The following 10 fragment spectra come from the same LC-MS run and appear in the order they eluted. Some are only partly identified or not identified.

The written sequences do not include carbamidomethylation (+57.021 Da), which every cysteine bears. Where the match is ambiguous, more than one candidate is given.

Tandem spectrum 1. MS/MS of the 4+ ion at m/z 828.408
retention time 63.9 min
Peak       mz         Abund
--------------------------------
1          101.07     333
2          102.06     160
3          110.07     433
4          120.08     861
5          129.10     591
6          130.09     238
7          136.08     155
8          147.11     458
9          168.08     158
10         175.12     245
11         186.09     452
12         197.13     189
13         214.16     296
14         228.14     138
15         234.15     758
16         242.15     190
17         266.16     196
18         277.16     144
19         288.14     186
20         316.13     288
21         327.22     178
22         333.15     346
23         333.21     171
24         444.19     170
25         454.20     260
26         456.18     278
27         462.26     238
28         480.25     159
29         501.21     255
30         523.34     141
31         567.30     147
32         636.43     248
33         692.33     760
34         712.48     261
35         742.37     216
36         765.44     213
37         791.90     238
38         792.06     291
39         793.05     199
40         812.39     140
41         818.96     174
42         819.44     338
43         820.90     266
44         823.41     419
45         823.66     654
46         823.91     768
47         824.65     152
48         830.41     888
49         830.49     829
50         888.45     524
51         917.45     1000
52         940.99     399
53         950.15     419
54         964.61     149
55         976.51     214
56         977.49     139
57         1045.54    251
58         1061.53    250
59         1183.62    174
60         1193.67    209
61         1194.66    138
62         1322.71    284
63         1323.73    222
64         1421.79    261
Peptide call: QGFQGPVRENDEAGGALVATEHKPTGPTMGEK as its M+2 isotope, 0.75; QGFQGPVREN(+0.98)DEAGGALVATEHKPTGPTMGEK as its M+1 isotope, 0.10
Ions assigned, taking the likeliest candidate: y9 = 917.45, b24 3+ = 830.41, imm F = 120.08, precursor-NH3 4+ isotope = 823.91, precursor-NH3 4+ = 823.66, y1-H2O = 129.10, y1 = 147.11, b2 = 186.09, imm H = 110.07, precursor-H2O 4+ = 823.41, y28 3+ = 950.15, y19 2+ = 940.99, b3 = 333.15, a1 = 101.07, b3-NH3 = 316.13, b5-NH3 = 501.21, y10 = 1045.54, y1-NH3 = 130.09, y15 2+ = 791.90, y14 2+ = 742.37, y20 2+ = 976.51, HK internal = 266.16, GAL internal = 242.15, PV internal = 197.13, b4-NH3 = 444.19, imm E = 102.06, b2-H2O = 168.08

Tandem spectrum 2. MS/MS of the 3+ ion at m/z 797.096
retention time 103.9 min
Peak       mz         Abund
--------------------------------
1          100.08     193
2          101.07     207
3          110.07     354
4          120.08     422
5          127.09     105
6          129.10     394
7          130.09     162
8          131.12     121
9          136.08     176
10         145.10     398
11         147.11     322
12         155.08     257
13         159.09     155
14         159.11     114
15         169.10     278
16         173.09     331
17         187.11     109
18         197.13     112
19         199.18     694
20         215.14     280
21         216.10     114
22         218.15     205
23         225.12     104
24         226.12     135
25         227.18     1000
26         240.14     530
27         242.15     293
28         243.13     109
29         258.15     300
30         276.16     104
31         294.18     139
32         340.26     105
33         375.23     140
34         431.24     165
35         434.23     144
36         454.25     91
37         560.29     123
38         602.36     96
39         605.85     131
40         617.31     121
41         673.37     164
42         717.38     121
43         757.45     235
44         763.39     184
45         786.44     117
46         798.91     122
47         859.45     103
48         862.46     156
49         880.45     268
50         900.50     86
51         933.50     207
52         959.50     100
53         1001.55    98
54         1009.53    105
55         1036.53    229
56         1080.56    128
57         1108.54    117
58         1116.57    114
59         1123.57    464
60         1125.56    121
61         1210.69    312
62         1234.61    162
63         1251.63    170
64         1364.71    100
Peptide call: VSALTAQFSSWPNNKPIITDAK as its M+1 isotope, 0.90
Ions assigned: b3-H2O = 240.14, imm F = 120.08, y1-H2O = 129.10, y1 = 147.11, y11 = 1210.69, b3 = 258.15, b2-H2O = 169.10, y7 = 757.45, imm Q = 101.07, y2 = 218.15, y1-NH3 = 130.09, imm W = 159.09, y4 = 434.23, y11 2+ = 605.85, a2 = 159.11, b2 = 187.11, y18 2+ = 1009.53, y15 2+ = 859.45

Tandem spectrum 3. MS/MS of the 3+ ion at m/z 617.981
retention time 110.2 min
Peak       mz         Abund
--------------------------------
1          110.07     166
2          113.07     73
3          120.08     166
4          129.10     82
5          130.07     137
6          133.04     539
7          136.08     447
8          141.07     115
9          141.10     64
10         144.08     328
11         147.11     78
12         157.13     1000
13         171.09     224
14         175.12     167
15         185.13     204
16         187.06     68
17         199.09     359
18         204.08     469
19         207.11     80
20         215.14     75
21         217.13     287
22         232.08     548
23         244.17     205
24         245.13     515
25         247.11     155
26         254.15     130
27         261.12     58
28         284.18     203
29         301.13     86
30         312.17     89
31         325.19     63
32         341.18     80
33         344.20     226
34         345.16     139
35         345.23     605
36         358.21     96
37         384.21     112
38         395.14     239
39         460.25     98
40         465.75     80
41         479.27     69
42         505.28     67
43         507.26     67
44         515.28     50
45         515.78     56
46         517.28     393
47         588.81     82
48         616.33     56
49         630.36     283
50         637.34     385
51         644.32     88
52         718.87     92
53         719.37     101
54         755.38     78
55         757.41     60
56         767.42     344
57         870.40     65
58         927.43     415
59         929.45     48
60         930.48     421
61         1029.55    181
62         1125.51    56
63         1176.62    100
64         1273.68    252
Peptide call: AICAYPFVYHIGN(+0.98)GIR, 0.99
Ions assigned: a2 = 157.13, y3 = 345.23, CA internal = 232.08, imm C(cam) = 133.04, PF internal = 245.13, CA-CO internal = 204.08, imm Y = 136.08, y8 = 930.48, y5 = 517.28, y11 2+ = 637.34, y7 = 767.42, PF-CO internal = 217.13, y6 = 630.36, y11 = 1273.68, CAY internal = 395.14, PFV internal = 344.20, b2 = 185.13, y9 = 1029.55, y1 = 175.12, imm H = 110.07, imm F = 120.08, b3 = 345.16, y7 2+ = 384.21, y12 2+ isotope = 719.37, y10 = 1176.62, y4 = 460.25, y12 2+ = 718.87, PFVYH internal = 644.32, YH internal = 301.13, y10 2+ = 588.81, y8 2+ = 465.75, YPFV internal = 507.26, PFVYHI internal = 757.41, YP internal = 261.12, y9 2+ isotope = 515.78, y9 2+ = 515.28

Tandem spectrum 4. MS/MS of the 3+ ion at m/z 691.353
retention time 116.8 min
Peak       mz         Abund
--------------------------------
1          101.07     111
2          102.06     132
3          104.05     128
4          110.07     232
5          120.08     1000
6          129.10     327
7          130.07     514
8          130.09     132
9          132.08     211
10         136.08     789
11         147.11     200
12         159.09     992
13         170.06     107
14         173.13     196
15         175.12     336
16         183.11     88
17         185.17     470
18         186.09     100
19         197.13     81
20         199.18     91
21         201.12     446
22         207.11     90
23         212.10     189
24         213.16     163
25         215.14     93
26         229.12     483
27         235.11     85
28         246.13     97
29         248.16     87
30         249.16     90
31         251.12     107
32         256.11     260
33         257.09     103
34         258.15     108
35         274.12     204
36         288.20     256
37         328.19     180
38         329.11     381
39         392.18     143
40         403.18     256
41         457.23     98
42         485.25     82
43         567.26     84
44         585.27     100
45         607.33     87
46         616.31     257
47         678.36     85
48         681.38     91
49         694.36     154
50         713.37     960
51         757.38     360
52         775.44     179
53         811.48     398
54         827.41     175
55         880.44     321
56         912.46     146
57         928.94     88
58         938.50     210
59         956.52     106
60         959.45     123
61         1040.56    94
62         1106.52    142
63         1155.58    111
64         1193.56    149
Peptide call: VLDLDPNFDKANEIYFR as its M+3 isotope, 0.90
Ions assigned: imm F = 120.08, imm Y = 136.08, a2 = 185.17, y12 2+ = 757.38, y1 = 175.12, b3 = 328.19, b2 = 213.16, y7 = 912.46, imm E = 102.06, y9 = 1155.58, LDLD internal = 457.23, y8 = 1040.56, y15 2+ = 928.94, y3 = 485.25

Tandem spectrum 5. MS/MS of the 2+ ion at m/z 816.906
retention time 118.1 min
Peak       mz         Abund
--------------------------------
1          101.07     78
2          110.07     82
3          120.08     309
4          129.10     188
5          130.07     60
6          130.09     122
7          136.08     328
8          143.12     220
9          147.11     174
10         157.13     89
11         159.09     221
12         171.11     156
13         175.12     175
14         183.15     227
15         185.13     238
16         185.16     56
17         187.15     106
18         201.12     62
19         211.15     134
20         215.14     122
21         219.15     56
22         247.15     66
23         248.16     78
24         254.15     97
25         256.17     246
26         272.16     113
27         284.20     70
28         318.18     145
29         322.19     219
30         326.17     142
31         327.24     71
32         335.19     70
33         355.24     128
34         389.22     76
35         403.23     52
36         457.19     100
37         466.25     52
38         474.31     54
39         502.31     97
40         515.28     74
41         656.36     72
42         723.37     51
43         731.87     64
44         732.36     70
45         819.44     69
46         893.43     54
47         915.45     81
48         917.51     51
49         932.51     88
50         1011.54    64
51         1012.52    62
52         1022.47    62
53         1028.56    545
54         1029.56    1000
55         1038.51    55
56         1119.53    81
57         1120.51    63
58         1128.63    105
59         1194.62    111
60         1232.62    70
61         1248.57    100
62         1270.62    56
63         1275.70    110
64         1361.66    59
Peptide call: GLTLEEIDELYSTK and a sodium ion in place of a proton (+21.982 Da), position not fixed by the fragments, 0.90
Ions assigned: imm Y = 136.08, a2 = 143.12, y1-H2O = 129.10, y1 = 147.11, b2 = 171.11, y1-NH3 = 130.09, b3 = 272.16, y10 = 1248.57, b3-H2O = 254.15, y9 = 1119.53, y2 = 248.16, y3 = 335.19, b9 = 1022.47, y11 = 1361.66, b8 = 893.43, y6-NH3 = 723.37

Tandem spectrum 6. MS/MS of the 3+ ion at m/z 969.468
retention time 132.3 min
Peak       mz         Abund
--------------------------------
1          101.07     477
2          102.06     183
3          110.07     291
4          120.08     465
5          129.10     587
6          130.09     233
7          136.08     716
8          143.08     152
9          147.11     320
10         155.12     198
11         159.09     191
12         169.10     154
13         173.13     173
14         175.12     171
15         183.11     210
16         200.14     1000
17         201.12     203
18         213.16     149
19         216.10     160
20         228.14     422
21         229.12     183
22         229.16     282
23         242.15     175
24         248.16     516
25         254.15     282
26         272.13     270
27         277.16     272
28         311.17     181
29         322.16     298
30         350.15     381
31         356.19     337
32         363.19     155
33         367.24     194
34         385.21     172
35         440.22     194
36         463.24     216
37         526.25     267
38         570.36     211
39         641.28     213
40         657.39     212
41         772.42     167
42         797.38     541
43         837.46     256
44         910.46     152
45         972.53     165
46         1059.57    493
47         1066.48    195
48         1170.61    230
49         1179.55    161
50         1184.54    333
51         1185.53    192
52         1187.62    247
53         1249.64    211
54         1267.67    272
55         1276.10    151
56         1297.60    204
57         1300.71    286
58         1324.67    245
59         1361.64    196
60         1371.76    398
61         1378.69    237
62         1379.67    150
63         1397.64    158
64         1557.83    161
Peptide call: none found

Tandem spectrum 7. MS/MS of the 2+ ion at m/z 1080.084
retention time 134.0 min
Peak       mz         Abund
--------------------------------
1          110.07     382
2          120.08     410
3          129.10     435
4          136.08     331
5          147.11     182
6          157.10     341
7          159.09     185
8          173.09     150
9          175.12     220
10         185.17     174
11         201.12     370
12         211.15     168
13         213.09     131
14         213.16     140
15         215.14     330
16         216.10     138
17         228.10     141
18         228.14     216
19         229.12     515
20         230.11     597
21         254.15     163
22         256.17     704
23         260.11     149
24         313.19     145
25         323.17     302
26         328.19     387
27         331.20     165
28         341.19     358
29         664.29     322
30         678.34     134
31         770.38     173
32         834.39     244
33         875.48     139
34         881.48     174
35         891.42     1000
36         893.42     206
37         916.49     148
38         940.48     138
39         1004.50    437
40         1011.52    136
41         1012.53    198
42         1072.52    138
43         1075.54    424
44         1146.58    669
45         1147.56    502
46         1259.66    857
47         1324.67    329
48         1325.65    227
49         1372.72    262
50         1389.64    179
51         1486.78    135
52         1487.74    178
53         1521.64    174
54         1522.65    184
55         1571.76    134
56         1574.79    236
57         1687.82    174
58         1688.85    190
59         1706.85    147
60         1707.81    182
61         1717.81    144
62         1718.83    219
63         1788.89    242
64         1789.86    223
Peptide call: GVVITNSNIIAAIGGISCNAGR as its M+2 isotope, 0.90; GVVITN(+0.98)SNIIAAIGGISCNAGR as its M+1 isotope, 0.05
Ions assigned, taking the likeliest candidate: y9 = 891.42, y13 = 1259.66, b3 = 256.17, y12 = 1146.58, y10 = 1004.50, a2 = 129.10, y11 = 1075.54, b2 = 157.10, y6 = 664.29, y8 = 834.39, y18 = 1788.89, y1 = 175.12, IGG internal = 228.14, b9-NH3 = 881.48, AAIG internal = 313.19, y15 = 1486.78

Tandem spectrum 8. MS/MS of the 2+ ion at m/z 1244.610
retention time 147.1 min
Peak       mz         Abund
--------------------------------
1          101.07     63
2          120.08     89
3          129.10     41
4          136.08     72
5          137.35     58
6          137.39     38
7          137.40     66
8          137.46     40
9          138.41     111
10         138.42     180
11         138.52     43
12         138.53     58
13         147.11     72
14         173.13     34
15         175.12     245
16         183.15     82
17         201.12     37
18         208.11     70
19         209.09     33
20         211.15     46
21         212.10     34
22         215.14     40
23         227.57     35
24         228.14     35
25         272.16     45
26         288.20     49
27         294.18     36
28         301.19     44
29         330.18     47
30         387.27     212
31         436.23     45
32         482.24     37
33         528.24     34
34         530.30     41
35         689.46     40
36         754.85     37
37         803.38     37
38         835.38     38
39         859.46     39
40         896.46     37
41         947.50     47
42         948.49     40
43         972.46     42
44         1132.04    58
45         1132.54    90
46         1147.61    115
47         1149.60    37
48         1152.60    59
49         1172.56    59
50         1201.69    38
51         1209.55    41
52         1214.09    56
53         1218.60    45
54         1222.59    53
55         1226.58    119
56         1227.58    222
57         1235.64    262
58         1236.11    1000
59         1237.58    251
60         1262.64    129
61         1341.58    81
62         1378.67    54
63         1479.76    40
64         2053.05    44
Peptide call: QPPITFELYDDVTPITAENFR with a sodium ion in place of a proton (+21.982 Da) (unlocalised), 0.40
Ions assigned: precursor-NH3 2+ = 1236.11, y1 = 175.12, y11 = 1262.64, b10 = 1226.58, y10 = 1147.61, y19 2+ isotope = 1132.54, imm F = 120.08, PI-CO internal = 183.15, b11 = 1341.58, imm Y = 136.08, b2-H2O = 208.11, a1 = 101.07, y19 2+ = 1132.04, y8 = 947.50, PI internal = 211.15, y3 = 436.23, b10-NH3 = 1209.55, b8 = 948.49, b7 = 835.38, VT internal = 201.12, VT-CO internal = 173.13, b2-NH3 = 209.09

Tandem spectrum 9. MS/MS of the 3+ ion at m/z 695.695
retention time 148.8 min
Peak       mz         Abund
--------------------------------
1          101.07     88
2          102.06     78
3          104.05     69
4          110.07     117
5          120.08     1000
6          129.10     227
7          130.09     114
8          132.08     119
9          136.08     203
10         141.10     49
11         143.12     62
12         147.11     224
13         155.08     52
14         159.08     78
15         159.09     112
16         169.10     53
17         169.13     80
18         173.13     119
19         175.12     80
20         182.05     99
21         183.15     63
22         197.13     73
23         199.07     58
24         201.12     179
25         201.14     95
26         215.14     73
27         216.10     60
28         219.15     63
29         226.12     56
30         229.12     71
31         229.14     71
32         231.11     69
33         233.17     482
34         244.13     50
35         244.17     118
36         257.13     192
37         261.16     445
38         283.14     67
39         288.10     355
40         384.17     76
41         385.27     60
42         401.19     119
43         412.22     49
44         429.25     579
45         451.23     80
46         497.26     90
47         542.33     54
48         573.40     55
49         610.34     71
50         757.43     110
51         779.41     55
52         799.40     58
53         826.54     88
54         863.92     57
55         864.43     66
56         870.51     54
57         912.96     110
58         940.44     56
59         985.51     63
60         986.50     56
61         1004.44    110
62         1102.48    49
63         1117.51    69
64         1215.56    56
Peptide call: LFVENFENSLLSQIPANK and a sodium ion in place of a proton (+21.982 Da), position not fixed by the fragments, 0.40
Ions assigned: imm F = 120.08, y4 = 429.25, a2 = 233.17, b2 = 261.16, y1-H2O = 129.10, y1 = 147.11, SL internal = 201.12, SL-CO internal = 173.13, y1-NH3 = 130.09, y7 = 757.43, y16 2+ = 912.96, imm Q = 101.07, imm E = 102.06, VE internal = 229.12, PAN internal = 283.14, SQ internal = 216.10, b10 = 1215.56, y17 2+ = 986.50, y8 = 870.51, y5 = 542.33, PA internal = 169.10, y2-NH3 = 244.13, PA-CO internal = 141.10, b9 = 1102.48, y4-NH3 = 412.22

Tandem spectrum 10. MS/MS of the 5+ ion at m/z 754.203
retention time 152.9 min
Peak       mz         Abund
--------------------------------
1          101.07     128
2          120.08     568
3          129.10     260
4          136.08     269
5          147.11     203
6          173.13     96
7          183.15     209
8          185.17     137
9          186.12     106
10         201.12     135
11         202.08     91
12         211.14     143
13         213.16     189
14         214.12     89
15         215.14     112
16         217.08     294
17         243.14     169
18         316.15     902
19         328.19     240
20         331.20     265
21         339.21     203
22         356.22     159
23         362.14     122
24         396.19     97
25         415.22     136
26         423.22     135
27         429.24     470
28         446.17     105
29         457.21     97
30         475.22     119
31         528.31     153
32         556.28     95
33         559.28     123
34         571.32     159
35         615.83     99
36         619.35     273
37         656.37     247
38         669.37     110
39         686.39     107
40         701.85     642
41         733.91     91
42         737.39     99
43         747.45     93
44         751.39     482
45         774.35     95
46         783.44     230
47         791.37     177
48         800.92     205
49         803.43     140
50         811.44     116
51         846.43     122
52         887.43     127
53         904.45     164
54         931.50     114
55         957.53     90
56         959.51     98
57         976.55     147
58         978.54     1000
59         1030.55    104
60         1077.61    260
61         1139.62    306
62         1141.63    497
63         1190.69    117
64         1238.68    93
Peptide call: LKDHHNVICLGDVVASGANSIVDLVYTQKPVFEK as its M+1 isotope, 0.85
Ions assigned: b12 2+ = 701.85, imm F = 120.08, b13 2+ = 751.39, y9 = 1139.62, y5 = 619.35, imm Y = 136.08, y1-H2O = 129.10, IVD internal = 328.19, y13 2+ = 783.44, b14 2+ = 800.92, b3-H2O = 339.21, y1 = 147.11, y8 = 976.55, SIVD internal = 415.22, y3 = 423.22, imm Q = 101.07, b9 2+ = 559.28, CLGD internal = 446.17, b10 2+ = 615.83, y6 = 747.45, y10 = 1238.68, y12 2+ = 733.91, b8 = 957.53

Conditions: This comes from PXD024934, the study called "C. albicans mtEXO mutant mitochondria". The analysed material came from Candida albicans. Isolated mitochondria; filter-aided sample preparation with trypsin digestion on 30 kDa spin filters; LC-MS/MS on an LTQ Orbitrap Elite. Experimental condition: material: isolated mitochondria; extract: FASP trypsin digest. Protease: trypsin. The spectra come from LTQ Orbitrap Elite, and fragmentation was by HCD.